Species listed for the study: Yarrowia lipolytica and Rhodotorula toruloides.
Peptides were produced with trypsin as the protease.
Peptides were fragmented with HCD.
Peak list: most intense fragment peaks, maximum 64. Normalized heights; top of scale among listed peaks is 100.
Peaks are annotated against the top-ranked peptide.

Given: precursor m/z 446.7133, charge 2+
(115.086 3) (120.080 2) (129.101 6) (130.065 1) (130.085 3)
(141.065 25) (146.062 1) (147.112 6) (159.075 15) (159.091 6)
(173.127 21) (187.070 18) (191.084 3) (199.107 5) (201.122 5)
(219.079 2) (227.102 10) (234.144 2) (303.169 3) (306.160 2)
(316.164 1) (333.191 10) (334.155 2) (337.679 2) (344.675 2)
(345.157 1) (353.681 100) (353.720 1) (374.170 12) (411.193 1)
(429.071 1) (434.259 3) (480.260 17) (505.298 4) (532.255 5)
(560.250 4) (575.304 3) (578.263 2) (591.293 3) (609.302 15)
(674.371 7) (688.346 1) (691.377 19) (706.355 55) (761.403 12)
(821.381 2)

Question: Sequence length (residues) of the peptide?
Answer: It has 7 residues.

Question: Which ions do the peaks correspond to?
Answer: 147.112 (y(1)), 333.191 (y(2)), 480.260 (y(3)), 609.302 (y(4)), 706.355 (y(5)), 353.681 (y(5)^2), 821.381 (y(6)), 411.193 (y(6)^2), 187.070 (b(2)), 129.101 (y(1)-H2O), 130.085 (y(1)-NH3), 316.164 (y(2)-NH3), 591.293 (y(4)-H2O), 688.346 (y(5)-H2O), 344.675 (y(5)-H2O^2), 159.075 (a(2)), 199.107 (int. PE-CO), 227.102 (int. PE), 306.160 (int. FW-CO), 334.155 (int. FW), 374.170 (int. PEF), 560.250 (int. PEFW), 120.080 (Imm-F), 159.091 (Imm-W)

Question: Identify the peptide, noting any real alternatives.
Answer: ADPEFWK (prob. 99%)